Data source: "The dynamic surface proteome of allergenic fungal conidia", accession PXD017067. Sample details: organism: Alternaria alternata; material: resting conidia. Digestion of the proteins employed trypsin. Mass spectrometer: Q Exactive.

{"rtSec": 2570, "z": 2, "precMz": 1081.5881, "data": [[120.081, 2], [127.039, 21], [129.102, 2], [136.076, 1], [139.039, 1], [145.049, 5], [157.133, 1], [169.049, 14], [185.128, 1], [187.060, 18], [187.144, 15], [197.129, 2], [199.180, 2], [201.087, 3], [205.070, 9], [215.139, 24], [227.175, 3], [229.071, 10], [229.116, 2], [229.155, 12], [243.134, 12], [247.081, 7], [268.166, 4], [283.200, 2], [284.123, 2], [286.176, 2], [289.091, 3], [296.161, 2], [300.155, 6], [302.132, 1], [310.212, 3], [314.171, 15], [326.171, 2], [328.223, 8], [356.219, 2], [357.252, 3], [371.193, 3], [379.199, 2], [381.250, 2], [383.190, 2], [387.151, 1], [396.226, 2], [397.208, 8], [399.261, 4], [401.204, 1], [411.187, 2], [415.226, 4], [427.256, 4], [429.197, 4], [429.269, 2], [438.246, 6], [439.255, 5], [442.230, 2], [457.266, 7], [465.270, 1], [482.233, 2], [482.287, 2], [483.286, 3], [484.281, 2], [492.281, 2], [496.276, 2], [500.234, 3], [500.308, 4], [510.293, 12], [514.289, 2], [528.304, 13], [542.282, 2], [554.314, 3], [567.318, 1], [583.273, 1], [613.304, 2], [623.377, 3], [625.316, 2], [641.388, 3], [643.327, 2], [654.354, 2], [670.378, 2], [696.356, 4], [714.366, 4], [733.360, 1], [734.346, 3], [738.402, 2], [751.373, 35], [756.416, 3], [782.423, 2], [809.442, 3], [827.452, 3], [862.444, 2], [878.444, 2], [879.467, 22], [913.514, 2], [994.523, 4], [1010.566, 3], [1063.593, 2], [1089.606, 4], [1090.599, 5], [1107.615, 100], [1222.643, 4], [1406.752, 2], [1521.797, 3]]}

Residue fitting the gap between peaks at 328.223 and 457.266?
The two peaks differ by 129.043; this matches glutamate (E), residue mass 129.043.

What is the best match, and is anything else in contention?
TLLEAIDAIDPPSRPTDKPL (confidence 99%)

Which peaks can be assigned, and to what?
157.13 = AI-CO internal | 185.13 = AI internal | 187.14 = a2 | 197.13 = b2-H2O | 199.18 = LL-CO internal | 201.09 = EA internal | 215.14 = b2 | 227.18 = LL internal | 229.16 = y2 | 243.13 = LE internal | 296.16 = LEA-H2O internal | 300.16 = AID internal | 310.21 = b3-H2O | 314.17 = LEA internal | 326.17 = IDP internal | 328.22 = b3 | 356.22 = LLE internal | 357.25 = y3 | 371.19 = AIDA internal | 397.21 = AIDP internal | 427.26 = LLEA internal | 429.20 = EAID internal | 429.27 = a4 | 438.25 = PPSR internal | 439.26 = b4-H2O | 442.23 = PTDK internal | 457.27 = b4 | 500.31 = a5 | 510.29 = b5-H2O | 528.30 = b5 | 554.31 = y10++ | 623.38 = b6-H2O | 641.39 = b6 | 670.38 = y6 | 738.40 = b7-H2O | 756.42 = b7 | 809.44 = b8-H2O | 827.45 = b8 | 913.51 = y8 | 1010.57 = y9 | 1089.61 = y10-H2O | 1090.60 = y10-NH3 | 1107.62 = y10 | 1222.64 = y11 | 1406.75 = y13 | 1521.80 = y14